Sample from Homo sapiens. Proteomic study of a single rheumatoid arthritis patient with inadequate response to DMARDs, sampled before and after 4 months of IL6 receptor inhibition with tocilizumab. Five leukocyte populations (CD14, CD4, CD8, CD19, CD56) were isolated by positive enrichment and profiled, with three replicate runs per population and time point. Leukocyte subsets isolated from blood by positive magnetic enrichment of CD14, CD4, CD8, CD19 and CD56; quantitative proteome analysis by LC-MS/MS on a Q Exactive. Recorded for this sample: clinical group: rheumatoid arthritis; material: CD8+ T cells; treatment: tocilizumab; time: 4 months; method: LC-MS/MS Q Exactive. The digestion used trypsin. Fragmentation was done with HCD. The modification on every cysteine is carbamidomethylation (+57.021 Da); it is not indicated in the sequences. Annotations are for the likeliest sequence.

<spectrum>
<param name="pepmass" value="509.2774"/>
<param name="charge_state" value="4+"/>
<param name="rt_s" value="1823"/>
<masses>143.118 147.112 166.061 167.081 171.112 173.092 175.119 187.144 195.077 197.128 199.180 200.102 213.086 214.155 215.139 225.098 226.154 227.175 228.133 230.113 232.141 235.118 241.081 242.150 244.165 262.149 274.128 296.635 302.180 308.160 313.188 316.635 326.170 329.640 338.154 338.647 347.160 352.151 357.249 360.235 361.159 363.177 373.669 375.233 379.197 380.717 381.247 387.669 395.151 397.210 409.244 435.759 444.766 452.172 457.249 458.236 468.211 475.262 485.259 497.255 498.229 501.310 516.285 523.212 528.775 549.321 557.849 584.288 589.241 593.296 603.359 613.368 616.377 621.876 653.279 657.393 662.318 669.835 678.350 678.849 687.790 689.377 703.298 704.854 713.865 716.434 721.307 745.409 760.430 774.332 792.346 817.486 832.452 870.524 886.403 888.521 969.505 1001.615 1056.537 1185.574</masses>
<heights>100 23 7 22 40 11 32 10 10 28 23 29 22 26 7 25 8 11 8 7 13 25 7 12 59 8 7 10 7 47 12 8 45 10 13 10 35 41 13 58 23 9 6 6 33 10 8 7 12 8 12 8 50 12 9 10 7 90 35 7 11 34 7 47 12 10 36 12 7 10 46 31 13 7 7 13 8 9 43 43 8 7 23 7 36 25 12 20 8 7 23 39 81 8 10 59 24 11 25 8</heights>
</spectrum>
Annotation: 147.112 [y1 +K], 360.235 [y3 +GR], 475.262 [y4 +N[Deamidated]], 603.359 [y5 +K], 302.180 [y5++], 716.434 [y6 +L], 817.486 [y7 +T], 409.244 [y7++], 888.521 [y8 +A], 444.766 [y8++], 1001.615 [y9 +I], 501.310 [y9++], 557.849 [y10++ +L], 621.876 [y11++ +Q], 657.393 [y12++ +A], 363.177 [b4], 523.212 [b5 +C], 721.307 [b7 +PT], 361.159 [b7++], 792.346 [b8 +A], 457.249 [y4-H2O], 458.236 [y4-NH3], 870.524 [y8-H2O], 435.759 [y8-H2O++], 613.368 [y11-NH3++], 703.298 [b7-H2O], 352.151 [b7-H2O++], 774.332 [b8-H2O], 387.669 [b8-H2O++], 313.188 [AQL internal], 395.151 [PHC internal], 452.172 [GPHC internal]
Sequences that fit:
1) AGPHCPTAQLIATLKN[Deamidated]GRK, 99%
Modifications: deamidation on N16
Chemical formula: C87H148N28O26S
Calculated mass: 2033.0840 Da
Error: -1.7 ppm
Neutral mass: 2033.080 Da